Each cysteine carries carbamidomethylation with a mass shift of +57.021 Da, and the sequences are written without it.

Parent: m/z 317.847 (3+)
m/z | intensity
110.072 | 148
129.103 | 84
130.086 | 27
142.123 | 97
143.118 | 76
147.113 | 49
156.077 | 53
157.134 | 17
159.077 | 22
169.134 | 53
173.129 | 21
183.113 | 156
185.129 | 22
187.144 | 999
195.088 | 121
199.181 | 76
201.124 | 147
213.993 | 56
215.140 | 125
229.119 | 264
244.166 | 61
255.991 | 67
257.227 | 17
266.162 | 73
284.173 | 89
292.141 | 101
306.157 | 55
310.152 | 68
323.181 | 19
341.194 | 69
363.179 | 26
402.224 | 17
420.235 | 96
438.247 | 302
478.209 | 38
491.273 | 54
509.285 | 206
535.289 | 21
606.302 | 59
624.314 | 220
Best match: TILDAPGHK (secure)
Chemical formula: C42H70N12O13
Calculated monoisotopic mass: 950.5185 Da
Order not fixed by the main ion series: T1-I2
Fragment annotation: [(110.072, "imm(H)"), (129.103, "y1-H2O+"), (130.086, "y1-NH3+"), (147.113, "y1+"), (187.144, "a2+"), (195.088, "internal-GH"), (201.124, "internal-LD-CO"), (215.140, "b2+"), (229.119, "internal-LD"), (266.162, "y2-H2O+"), (284.173, "y2+"), (292.141, "internal-PGH"), (323.181, "y3-H2O+"), (341.194, "y3+"), (363.179, "internal-APGH"), (420.235, "y4-H2O+"), (438.247, "y4+"), (509.285, "y5+"), (606.302, "y6-H2O+"), (624.314, "y6+")]

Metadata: The material is from Homo sapiens. Fragmentation = HCD.